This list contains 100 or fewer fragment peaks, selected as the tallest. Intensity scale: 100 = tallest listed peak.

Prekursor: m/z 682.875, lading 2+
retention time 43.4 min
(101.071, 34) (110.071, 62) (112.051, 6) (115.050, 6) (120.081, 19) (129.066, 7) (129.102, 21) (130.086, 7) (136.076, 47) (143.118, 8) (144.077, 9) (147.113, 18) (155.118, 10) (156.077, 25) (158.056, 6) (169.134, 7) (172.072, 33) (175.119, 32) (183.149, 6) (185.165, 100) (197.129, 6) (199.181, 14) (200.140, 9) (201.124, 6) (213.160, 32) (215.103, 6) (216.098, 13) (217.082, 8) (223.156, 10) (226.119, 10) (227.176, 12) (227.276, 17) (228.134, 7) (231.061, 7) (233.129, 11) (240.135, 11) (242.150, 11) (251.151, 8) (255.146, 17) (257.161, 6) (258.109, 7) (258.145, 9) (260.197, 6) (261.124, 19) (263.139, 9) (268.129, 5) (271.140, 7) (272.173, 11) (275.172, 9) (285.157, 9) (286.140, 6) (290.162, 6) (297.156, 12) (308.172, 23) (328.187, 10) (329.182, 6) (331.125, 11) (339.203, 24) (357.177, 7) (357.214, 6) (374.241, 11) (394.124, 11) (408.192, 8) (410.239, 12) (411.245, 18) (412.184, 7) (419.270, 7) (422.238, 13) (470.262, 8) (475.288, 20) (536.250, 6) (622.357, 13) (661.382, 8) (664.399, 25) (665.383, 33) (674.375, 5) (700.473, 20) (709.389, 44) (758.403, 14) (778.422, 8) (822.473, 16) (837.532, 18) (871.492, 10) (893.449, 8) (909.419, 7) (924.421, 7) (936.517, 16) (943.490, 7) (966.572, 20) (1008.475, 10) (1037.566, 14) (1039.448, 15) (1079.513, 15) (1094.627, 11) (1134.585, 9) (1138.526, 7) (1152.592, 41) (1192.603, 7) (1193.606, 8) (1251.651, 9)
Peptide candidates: {"IVDTNISFTNLK": "99%"}
Theoretical neutral mass: 1363.7347 Da
Intensity explained: 30%
Measured neutral mass: 1363.735 Da
Peptide ends: one end was not made by the enzyme
Order not fixed by the main ion series: none
Fragment ions:
* 120.081 = imm(F)
* 129.102 = y1-H2O
* 130.086 = y1-NH3
* 147.113 = y1
* 185.165 = a2
* 213.160 = b2
* 260.197 = y2
* 328.187 = b3
* 329.182 = TNI internal
* 331.125 = DTN internal
* 357.214 = y3-NH3
* 374.241 = y3
* 475.288 = y4
* 622.357 = y5
* 709.389 = y6
* 822.473 = y7
* 936.517 = y8
* 1037.566 = y9
* 1134.585 = y10-H2O
* 1152.592 = y10
* 1251.651 = y11

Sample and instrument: Digestion: trypsin. Precursor fragmentation: HCD.